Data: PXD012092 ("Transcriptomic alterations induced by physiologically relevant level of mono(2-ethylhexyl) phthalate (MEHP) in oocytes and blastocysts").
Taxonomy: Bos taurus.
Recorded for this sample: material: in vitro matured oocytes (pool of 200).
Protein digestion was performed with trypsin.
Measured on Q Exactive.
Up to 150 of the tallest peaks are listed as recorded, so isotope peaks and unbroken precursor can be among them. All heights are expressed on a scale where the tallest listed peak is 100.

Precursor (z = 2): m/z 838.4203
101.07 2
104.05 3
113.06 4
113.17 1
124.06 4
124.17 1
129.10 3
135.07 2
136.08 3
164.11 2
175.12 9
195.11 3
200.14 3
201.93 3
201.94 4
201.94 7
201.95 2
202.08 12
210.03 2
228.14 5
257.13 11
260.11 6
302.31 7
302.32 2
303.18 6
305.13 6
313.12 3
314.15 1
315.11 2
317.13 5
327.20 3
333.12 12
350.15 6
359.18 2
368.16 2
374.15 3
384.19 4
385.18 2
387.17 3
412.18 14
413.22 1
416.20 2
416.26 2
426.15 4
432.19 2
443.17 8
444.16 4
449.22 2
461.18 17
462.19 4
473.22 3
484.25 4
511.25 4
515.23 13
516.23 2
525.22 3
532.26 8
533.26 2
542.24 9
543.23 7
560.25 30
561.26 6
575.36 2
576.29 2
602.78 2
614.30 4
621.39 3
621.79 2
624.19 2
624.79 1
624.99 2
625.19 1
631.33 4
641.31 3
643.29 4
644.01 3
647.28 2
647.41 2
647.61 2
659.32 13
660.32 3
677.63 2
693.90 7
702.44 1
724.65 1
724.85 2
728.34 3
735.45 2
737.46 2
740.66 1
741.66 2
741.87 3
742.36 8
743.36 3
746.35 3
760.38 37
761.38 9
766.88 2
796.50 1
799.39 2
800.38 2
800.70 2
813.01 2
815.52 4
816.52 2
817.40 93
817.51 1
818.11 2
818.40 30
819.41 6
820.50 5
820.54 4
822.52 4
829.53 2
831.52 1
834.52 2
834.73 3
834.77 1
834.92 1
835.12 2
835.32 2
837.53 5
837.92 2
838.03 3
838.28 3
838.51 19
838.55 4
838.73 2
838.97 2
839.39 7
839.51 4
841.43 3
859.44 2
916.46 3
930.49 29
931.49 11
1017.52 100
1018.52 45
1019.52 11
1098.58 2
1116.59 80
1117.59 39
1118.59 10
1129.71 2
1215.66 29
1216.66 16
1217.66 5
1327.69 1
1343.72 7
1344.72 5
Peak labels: y1 at 175.12 | y2 at 303.18 | y3 at 416.26 | y4 at 576.29 | y6 at 760.38 | y7 at 817.40 | y8 at 930.49 | y9 at 1017.52 | y10 at 1116.59 | y11 at 1215.66 | y12 at 1343.72 | b3 at 202.08 | b4 at 333.12 | b5 at 461.18 | b6 at 560.25 | b7 at 659.32 | b8 at 746.35 | b9 at 859.44 | b10 at 916.46 | y7-18 at 799.39 | y7-17 at 800.38 | y10-18 at 1098.58 | b4-18 at 315.11 | b5-18 at 443.17 | b5-17 at 444.16 | b6-18 at 542.24 | b6-17 at 543.23 | b7-18 at 641.31 | b8-18 at 728.34 | b9-18 at 841.43 | a4 at 305.13 | a6 at 532.26 | a7 at 631.33 | internal QV-28 at 200.14 | internal QV at 228.14 | internal MQ at 260.11 | internal GMQ at 317.13 | internal QVV at 327.20 | internal MQV at 359.18 | internal GGMQ at 374.15 | internal GMQV at 416.20 | immonium Q at 101.07 | immonium M at 104.05 | b5 M+1 at 462.19 | a6 M+1 at 533.26 | b6 M+1 at 561.26 | b7 M+1 at 660.32 | y6 M+1 at 761.38 | y7 M+1 at 818.40 | y7 M+2 at 819.41 | y8 M+1 at 931.49 | y9 M+1 at 1018.52 | y9 M+2 at 1019.52 | y10 M+1 at 1117.59 | y10 M+2 at 1118.59 | y11 M+1 at 1216.66 | y11 M+2 at 1217.66 | y12 M+1 at 1344.72
Rank 1: SGGMQVVSLGPSC[+57.0215]LQR
Confidence: 0.99
Calculated monoisotopic mass: 1674.8182 Da; Intensity explained: 72%; Bonds covered: 12 of 15; Source protein: Metalloendopeptidase (ASTL, A0AAA9SZV8); Organism: Bos taurus; Precursor neutral mass: 1674.826 Da; Order not shown by the fragments: S1-G3, P11-S12